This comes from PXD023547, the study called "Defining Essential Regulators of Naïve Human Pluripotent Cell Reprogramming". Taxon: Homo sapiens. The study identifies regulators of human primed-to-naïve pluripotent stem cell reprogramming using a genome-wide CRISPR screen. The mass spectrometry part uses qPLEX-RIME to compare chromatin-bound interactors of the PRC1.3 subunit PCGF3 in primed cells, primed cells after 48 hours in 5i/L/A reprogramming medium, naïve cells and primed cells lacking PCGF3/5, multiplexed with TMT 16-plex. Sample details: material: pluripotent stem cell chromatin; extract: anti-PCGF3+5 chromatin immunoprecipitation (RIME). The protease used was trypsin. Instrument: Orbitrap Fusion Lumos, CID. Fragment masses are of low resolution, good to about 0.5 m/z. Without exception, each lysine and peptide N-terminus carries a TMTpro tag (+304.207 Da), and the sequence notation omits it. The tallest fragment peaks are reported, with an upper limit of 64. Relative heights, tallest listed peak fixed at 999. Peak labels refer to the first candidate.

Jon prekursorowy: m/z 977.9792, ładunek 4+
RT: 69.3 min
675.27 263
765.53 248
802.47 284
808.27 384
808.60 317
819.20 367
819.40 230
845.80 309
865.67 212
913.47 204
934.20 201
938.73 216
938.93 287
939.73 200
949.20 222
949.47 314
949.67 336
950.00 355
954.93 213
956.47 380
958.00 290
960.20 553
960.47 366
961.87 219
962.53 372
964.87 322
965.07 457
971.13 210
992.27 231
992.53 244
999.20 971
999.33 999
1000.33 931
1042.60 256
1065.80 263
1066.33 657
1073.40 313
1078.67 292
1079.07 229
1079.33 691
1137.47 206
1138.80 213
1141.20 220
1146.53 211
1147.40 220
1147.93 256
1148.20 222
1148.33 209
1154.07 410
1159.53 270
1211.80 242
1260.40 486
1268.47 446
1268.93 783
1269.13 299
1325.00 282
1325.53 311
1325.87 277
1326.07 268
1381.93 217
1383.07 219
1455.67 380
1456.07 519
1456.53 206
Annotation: y5 675.27, y8 999.33, y9 1146.53, y10 1260.40, y13²⁺ 808.27, b12²⁺ 992.53, b13²⁺ 1066.33, b14²⁺ 1147.93, b16²⁺ 1268.93, b17²⁺ 1325.53, b18²⁺ 1381.93, b19²⁺ 1455.67
Assignment: ADNNFNKEQQN[+0.9840]AFYEILNM[+15.9949]PNLNEEQR - doubtful or ADNNFN[+0.9840]KEQQNAFYEILNM[+15.9949]PNLNEEQR - doubtful or ADN[+0.9840]NFNKEQQNAFYEILNM[+15.9949]PNLNEEQR - doubtful or ADNN[+0.9840]FNKEQQNAFYEILNM[+15.9949]PNLNEEQR - doubtful
Precursor neutral mass: 3907.888 Da